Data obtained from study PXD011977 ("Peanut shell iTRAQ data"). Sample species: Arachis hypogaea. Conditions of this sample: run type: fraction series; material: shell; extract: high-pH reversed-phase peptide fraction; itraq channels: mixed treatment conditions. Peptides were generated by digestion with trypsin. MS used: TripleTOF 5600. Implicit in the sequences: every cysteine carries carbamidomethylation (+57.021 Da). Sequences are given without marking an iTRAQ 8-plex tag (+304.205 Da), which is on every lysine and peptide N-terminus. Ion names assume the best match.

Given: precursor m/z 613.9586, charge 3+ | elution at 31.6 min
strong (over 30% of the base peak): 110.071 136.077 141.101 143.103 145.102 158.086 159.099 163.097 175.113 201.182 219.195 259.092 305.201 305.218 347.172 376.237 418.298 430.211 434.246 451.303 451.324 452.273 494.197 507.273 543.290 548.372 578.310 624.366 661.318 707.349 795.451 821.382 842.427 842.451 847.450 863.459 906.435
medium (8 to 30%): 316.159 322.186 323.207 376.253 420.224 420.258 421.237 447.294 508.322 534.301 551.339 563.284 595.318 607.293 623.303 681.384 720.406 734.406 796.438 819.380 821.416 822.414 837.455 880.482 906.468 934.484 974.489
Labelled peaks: 347.172 is y3, 494.197 is y4, 607.293 is y5, 906.435 is y8, 507.273 is b2, 578.310 is b3, 707.349 is b4, 821.382 is b5, 934.484 is b6, 543.290 is y5-CH4SO, 623.303 is y11-NH3++, 974.489 is b7-NH3
First choice: DSAENLGELLM(ox)GDR, 0.99
Chemical formula: C68[13C]7H126N21[15N]O29S
Monoisotopic mass: 1838.8987 Da
Mass error: -24.3 ppm
Cleavages seen: 8 of 13
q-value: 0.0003
Neutral mass: 1838.854 Da